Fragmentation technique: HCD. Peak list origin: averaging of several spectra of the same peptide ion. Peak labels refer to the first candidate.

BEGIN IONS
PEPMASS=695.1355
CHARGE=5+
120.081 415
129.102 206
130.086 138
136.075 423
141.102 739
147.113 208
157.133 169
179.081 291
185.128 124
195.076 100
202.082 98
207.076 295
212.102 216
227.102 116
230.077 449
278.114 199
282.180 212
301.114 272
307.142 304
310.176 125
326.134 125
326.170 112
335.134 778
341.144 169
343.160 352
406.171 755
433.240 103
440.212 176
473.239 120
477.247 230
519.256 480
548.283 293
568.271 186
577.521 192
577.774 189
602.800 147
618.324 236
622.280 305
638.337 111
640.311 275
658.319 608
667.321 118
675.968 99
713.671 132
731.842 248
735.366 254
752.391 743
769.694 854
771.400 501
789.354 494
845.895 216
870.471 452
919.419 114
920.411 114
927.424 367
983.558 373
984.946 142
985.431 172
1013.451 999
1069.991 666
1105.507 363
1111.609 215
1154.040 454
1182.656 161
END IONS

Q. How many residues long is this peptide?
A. 31 residues in total.

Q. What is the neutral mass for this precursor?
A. Subtract 1.00728 from the m/z and multiply the result by 5: 3470.641 Da.

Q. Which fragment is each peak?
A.
147.113,y1 +K
307.142,y2 +C[Carbamidomethyl]
477.247,y4 +GL
548.283,y5 +A
602.800,y10++
667.321,y11++ +E
731.842,y12++ +E
789.354,y13++ +D
845.895,y14++ +L
927.424,y15++ +Y
984.946,y16++ +D
1013.451,y17++ +G
675.968,y17+++
1069.991,y18++ +L
713.671,y18+++
1105.507,y19++ +A
1154.040,y20++ +P
769.694,y20+++
212.102,b2 +NP
341.144,b3 +E
440.212,b4 +V
568.271,b5 +Q
752.391,b7 +AL
129.102,y1-H2O
130.086,y1-NH3
658.319,y11-H2O++
195.076,b2-NH3
622.280,b6-NH3
735.366,b7-NH3
157.133,int AL-CO
185.128,int AL
202.082,int ND-CO
227.102,int PE
230.077,int ND
282.180,int PAL
301.114,int NDA
326.170,int PEV
343.160,int LND
120.081,imm(F)
136.075,imm(Y)
985.431,y16++ 13C

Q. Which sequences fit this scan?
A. NPEVQALLNDAPALGDYLDEESREHFAGLC[Carbamidomethyl]K
Confidence: confident, 99%
Also possible: none found

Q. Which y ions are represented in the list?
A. y1, y2, y4, y5, y10, y11, y12, y13, y14, y15, y16, y17, y18, y19 and y20.

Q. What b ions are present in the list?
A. b2, b3, b4, b5 and b7.